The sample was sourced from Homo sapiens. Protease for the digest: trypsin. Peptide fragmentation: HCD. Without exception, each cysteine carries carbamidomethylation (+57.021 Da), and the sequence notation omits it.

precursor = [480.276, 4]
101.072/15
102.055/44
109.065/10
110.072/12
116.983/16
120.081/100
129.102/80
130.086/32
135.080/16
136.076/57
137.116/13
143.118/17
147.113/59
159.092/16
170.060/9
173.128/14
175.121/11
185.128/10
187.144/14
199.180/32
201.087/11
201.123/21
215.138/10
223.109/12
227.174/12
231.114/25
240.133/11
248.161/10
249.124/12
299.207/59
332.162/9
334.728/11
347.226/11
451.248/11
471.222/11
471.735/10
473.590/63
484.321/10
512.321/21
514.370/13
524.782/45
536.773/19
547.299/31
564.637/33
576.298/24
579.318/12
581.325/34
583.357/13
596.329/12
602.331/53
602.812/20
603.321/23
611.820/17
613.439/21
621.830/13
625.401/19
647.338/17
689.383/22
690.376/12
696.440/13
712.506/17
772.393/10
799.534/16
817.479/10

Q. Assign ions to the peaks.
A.
  147.113 y1 +K
  576.298 y5
  689.383 y6 +L
  817.479 y7 +K
  547.299 y9++ +FE
  611.820 y10++ +E
  647.338 y11++ +A
  564.637 y14+++ +REL
  602.331 y15+++ +I
  227.174 b2 +LI
  512.321 b4 +RE
  625.401 b5 +L
  696.440 b6 +A
  129.102 y1-H2O
  130.086 y1-NH3
  602.812 y10-H2O++
  199.180 a2
  484.321 a4
  101.072 imm(Q)
  102.055 imm(E)
  120.081 imm(F)

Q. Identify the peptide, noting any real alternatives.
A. LIRELAEFEKLSDQVK [99%]